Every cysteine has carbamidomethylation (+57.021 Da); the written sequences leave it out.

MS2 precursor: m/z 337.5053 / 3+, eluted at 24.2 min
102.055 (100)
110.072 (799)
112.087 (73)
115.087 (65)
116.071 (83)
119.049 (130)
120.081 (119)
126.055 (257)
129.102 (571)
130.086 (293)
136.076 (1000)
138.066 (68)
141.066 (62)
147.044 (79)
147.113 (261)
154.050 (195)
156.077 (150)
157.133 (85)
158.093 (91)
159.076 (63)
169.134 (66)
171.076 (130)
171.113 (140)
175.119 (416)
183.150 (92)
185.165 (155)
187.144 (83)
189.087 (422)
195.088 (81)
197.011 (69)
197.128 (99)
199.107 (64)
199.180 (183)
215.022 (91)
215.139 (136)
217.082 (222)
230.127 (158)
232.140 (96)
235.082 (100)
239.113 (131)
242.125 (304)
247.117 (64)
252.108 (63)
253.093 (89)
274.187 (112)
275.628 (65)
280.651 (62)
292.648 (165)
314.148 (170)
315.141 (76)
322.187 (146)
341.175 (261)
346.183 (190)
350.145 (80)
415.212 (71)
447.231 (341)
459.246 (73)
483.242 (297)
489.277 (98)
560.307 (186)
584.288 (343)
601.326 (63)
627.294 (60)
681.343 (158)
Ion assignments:
- immonium E, 102.055
- immonium H, 110.072
- immonium R-NH3, 112.087
- y1-NH3, 158.093
- y1, 175.119
- a2, 189.087
- b2, 217.082
- y2, 232.140
- y4(2+), 242.125
- y5(2+), 292.648
- y6(2+), 341.175
- y3, 346.183
- y4, 483.242
- y5, 584.288
- y6, 681.343
Best candidate: SEIPTHNGR
Probability: 99%
Formula: C41H67N15O15
Precursor error: -0.0 ppm
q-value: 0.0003
Observed mass: 1009.494 Da

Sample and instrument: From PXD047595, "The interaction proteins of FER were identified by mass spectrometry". The sample was taken from Arabidopsis thaliana. Bead-bound IP proteins denatured in GdmCl, filter-aided (10 kDa) trypsin digestion, C18 StageTip desalting; nano-LC C18 90 min gradient on Q Exactive Plus, top-20 DDA HCD. Conditions of this sample: genotype: FER-GFP transgenic; treatment: FER-GFP pull-down. Proteins were cut into peptides with trypsin. Measured on Q Exactive Plus (HCD).